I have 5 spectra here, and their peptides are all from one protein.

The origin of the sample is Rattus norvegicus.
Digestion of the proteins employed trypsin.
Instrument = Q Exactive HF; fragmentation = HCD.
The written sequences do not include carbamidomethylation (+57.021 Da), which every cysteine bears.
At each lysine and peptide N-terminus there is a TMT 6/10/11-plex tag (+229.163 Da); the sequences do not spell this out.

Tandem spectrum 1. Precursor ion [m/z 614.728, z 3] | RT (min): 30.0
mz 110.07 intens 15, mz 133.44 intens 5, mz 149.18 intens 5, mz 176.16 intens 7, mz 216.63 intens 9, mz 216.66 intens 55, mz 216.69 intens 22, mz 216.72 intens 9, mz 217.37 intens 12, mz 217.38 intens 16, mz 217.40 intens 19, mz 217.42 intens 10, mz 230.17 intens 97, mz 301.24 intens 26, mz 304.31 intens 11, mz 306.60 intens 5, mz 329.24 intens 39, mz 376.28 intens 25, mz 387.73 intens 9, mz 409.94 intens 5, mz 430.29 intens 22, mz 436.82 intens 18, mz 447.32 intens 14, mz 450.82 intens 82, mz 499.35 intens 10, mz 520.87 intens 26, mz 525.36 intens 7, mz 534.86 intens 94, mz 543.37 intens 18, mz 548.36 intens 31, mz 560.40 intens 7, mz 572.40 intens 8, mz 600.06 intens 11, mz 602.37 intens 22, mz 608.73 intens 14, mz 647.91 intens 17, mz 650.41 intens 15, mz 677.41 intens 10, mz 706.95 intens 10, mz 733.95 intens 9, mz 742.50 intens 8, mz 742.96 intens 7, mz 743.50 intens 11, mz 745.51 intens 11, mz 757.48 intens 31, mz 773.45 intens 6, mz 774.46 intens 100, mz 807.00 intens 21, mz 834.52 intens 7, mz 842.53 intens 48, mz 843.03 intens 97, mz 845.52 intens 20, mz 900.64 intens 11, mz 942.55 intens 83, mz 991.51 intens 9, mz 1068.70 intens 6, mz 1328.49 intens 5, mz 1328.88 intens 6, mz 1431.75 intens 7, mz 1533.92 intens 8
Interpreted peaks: 376.28 y1 | 447.32 y2 | 548.36 y3 | 677.41 y4 | 774.46 y5 | 387.73 y5^2 | 942.55 y7 | 650.41 y8^2 | 706.95 y9^2 | 757.48 y10^2 | 329.24 b1 | 430.29 b2 | 543.37 b3 | 900.64 b4 | 450.82 b4^2 | 499.35 b5^2 | 1068.70 b6 | 534.86 b6^2 | 647.91 b8^2 | 733.95 b10^2 | 525.36 b3-H2O | 301.24 a1 | 608.73 prec-H2O^3 | 572.40 internal TIK | 230.17 tag ion
Suggested sequence: VTIKPAPETAK, 0.99

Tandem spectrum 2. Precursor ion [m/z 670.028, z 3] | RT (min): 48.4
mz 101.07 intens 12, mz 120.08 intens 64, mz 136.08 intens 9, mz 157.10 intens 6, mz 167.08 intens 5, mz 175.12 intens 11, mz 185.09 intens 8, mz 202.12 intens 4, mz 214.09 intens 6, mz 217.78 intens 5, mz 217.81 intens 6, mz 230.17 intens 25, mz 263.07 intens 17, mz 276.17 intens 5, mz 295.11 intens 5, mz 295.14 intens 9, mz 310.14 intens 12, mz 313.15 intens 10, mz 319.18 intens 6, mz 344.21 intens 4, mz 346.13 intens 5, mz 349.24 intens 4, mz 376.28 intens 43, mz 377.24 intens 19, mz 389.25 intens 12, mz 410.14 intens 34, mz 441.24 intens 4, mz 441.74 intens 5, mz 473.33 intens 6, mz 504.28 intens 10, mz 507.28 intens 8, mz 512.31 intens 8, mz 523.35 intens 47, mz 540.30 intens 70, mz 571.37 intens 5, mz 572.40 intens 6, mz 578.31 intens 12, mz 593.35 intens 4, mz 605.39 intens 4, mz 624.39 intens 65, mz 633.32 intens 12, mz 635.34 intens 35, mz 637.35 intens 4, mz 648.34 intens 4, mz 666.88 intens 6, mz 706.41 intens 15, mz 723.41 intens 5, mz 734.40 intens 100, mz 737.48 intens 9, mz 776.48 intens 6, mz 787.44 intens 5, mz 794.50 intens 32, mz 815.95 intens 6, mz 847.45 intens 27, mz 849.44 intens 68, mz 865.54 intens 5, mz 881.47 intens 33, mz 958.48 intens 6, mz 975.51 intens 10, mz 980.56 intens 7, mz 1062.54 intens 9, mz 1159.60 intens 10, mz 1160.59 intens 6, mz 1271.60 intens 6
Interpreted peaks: 376.28 y1 | 523.35 y2 | 624.39 y3 | 737.48 y4 | 794.50 y5 | 865.54 y6 | 980.56 y7 | 344.21 b1 | 507.28 b2 | 578.31 b3 | 635.34 b4 | 734.40 b5 | 881.47 b6 | 1271.60 b10 | 776.48 y5-H2O | 706.41 a5 | 157.10 internal GV | 263.07 internal M(ox)D | 410.14 internal FM(ox)D | 120.08 imm(F) | 136.08 imm(Y) | 230.17 tag ion
Suggested sequence: NYAGVFM(ox)DAGLTFK, 0.99

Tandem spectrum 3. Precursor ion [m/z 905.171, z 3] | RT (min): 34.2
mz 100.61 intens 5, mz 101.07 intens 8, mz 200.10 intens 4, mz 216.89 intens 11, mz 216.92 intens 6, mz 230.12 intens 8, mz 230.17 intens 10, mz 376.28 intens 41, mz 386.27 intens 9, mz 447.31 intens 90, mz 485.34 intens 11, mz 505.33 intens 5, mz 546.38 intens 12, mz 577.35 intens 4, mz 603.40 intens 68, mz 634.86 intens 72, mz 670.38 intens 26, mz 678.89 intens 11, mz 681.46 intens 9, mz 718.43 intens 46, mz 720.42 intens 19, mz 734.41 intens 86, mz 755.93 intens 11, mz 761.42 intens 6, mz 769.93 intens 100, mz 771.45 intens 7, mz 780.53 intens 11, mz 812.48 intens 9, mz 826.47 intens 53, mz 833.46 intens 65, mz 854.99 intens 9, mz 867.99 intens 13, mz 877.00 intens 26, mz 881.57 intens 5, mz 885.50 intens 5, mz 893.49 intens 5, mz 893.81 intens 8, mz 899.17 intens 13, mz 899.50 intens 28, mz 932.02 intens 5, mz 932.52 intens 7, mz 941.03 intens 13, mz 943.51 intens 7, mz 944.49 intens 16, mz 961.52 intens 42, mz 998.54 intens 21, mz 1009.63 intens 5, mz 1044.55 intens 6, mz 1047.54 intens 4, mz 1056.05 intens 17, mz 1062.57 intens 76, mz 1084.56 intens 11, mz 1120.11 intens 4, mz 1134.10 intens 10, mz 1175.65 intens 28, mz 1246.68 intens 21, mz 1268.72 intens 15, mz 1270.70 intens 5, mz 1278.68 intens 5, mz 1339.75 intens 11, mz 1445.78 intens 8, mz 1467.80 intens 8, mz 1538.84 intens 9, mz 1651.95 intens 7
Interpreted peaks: 376.28 y1 | 447.31 y2 | 546.38 y3 | 603.40 y4 | 718.43 y5 | 833.46 y6 | 961.52 y7 | 1062.57 y8 | 1175.65 y9 | 1246.68 y10 | 1445.78 y12 | 386.27 b1 | 485.34 b2 | 681.46 b4 | 780.53 b5 | 881.57 b6 | 1009.63 b7 | 505.33 b7^2 | 577.35 b9^2 | 1268.72 b10 | 634.86 b10^2 | 1339.75 b11 | 670.38 b11^2 | 1467.80 b12 | 734.41 b12^2 | 1538.84 b13 | 769.93 b13^2 | 1651.95 b14 | 826.47 b14^2 | 877.00 b15^2 | 941.03 b16^2 | 998.54 b17^2 | 1056.05 b18^2 | 1084.56 b19^2 | 1134.10 b20^2 | 943.51 y7-H2O | 944.49 y7-NH3 | 1044.55 y8-H2O | 761.42 b13-NH3^2 | 867.99 b15-H2O^2 | 932.02 b16-H2O^2 | 932.52 b16-NH3^2 | 1047.54 b18-NH3^2 | 899.17 prec-H2O^3 | 899.50 prec-NH3^3 | 200.10 internal AQ | 230.12 internal TQ | 101.07 imm(Q) | 230.17 tag ion
Suggested sequence: RVPVVTQGSDAQALTQDDGVAK, 0.99

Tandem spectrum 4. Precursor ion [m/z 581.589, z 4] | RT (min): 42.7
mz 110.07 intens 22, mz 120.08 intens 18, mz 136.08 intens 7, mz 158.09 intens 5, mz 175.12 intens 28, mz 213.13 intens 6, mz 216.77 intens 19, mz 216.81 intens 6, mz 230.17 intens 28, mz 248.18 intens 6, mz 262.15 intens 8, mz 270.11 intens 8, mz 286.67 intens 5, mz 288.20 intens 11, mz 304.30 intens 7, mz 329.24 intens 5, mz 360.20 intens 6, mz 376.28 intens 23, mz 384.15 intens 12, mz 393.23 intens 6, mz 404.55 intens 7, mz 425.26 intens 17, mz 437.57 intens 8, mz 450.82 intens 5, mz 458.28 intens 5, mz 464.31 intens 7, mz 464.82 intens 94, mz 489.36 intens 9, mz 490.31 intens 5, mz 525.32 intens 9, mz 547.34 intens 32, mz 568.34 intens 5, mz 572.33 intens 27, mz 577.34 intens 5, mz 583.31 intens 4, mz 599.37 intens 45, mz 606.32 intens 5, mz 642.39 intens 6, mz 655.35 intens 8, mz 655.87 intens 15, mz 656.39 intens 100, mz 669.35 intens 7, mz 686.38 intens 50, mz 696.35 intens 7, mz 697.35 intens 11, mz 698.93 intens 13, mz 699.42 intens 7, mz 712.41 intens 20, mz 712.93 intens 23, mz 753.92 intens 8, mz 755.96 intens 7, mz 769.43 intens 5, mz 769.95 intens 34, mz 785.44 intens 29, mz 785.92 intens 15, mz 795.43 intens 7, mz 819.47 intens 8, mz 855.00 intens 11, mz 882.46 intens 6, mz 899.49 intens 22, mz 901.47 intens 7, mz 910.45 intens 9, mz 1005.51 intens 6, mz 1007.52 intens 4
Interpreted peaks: 175.12 y1 | 288.20 y2 | 425.26 y3 | 213.13 y3^2 | 572.33 y4 | 286.67 y4^2 | 686.38 y5 | 785.44 y6 | 393.23 y6^2 | 899.49 y7 | 329.24 b1 | 458.28 b2 | 464.82 b4^2 | 599.37 b7^2 | 656.39 b8^2 | 712.93 b9^2 | 769.95 b10^2 | 158.09 y1-NH3 | 669.35 y5-NH3 | 882.46 y7-NH3 | 270.11 internal PGD | 384.15 internal PGDN | 110.07 imm(H) | 120.08 imm(F) | 230.17 tag ion
Suggested sequence: VELKPGDNLNVNFHLR, 0.99

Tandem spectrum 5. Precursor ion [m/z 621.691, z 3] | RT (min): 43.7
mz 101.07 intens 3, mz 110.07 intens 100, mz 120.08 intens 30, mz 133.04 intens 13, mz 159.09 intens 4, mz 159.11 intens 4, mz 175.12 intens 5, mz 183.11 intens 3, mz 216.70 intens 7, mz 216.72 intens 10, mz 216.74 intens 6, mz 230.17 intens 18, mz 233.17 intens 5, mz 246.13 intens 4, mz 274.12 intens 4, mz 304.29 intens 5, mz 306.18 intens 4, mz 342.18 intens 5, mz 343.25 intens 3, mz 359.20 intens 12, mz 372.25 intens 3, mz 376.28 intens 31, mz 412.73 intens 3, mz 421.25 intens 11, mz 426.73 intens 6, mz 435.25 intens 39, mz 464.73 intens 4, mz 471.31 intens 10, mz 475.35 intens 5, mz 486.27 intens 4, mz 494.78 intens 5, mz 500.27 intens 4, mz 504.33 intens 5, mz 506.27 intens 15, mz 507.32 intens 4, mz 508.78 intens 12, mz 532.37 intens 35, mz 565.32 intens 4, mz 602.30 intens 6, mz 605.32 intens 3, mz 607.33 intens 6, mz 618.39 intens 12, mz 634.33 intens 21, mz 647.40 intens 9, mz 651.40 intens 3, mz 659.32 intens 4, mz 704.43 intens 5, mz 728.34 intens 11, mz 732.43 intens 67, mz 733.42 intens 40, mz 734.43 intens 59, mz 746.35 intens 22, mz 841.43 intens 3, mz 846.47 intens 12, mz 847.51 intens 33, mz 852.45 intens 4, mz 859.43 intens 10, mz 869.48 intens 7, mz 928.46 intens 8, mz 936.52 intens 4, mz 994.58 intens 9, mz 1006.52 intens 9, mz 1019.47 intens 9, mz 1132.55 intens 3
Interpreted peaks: 376.28 y1 | 475.35 y2 | 532.37 y3 | 647.40 y4 | 734.43 y5 | 847.51 y6 | 994.58 y7 | 372.25 b2 | 471.31 b3 | 618.39 b4 | 732.43 b5 | 869.48 b6 | 435.25 b6^2 | 508.78 b7^2 | 565.32 b8^2 | 359.20 y5-NH3^2 | 852.45 b6-NH3 | 426.73 b6-NH3^2 | 500.27 b7-NH3^2 | 704.43 a5 | 110.07 imm(H) | 120.08 imm(F) | 230.17 tag ion
Suggested sequence: AAVFNHFISDGVK, 0.99
Probable co-eluting peptide: QEDGSLCLVQFPSR (3+, m/z 622.32): 175.12 y1 | 506.27 y4 | 602.30 b3 | 634.33 y5 | 746.35 b5 | 859.43 b6 | 1019.47 b7 | 1132.55 b8

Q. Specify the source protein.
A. Complement C3 (C3, P01026).